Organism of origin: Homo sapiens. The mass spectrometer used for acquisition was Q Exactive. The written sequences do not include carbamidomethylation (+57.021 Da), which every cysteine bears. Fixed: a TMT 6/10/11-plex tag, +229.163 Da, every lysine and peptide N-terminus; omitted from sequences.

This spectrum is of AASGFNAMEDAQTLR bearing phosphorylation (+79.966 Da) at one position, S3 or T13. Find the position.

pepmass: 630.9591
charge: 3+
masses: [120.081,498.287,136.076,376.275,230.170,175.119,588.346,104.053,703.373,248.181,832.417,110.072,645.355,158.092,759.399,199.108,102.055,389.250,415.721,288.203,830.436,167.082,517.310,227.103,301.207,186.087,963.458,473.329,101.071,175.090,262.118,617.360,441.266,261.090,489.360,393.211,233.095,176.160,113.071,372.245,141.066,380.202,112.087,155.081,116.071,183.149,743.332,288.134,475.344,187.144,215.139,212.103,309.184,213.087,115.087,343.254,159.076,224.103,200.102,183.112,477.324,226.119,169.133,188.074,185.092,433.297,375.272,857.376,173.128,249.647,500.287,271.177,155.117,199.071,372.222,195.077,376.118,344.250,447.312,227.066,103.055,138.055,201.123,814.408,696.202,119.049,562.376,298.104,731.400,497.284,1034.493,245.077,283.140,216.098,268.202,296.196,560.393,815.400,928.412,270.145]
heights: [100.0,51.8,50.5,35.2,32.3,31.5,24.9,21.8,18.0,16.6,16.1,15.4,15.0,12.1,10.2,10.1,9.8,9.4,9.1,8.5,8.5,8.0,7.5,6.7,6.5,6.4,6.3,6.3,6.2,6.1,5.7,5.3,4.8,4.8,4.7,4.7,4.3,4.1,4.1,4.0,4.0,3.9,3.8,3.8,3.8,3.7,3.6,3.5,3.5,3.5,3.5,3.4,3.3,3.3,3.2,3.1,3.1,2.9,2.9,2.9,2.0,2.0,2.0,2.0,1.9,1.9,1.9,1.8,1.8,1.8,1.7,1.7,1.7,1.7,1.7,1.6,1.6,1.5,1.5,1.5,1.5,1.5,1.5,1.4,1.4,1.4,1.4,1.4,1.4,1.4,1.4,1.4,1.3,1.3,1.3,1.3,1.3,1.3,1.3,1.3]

A fit to y5 at 588.346, y6 at 703.373 and y7 at 832.417 is obtained with S3 and not with T13. The modification is located at S3, i.e. AAS(ph)GFNAMEDAQTLR.

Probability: 99%
Peak identities: Imm-F 120.081, b4-H3PO4 498.287, whole tag 230.170, y1 175.119, y5 588.346, Imm-M 104.053, y6 703.373, y7 832.417, b5-H3PO4 645.355, y1-NH3 158.092, b6-H3PO4 759.399, Imm-E 102.055, y3 389.250, y2 288.203, b7-H3PO4 830.436, y4 517.310, b1 301.207, NA internal 186.087, y8 963.458, Imm-Q 101.071, FN internal 262.118, b3-H3PO4 441.266, ME internal 261.090, ME-CO internal 233.095, b2 372.245, Imm-R-NH3 112.087, b5 743.332, TL-CO internal 187.144, TL internal 215.139, AQ internal 200.102, b6 857.376, y4-NH3 500.287, y2-NH3 271.177, y3-NH3 372.222, MED internal 376.118, a2 344.250, ED-H2O internal 227.066, y7-H2O 814.408, y9 1034.493, ED internal 245.077, y7-H2O M+1 815.400, b7 928.412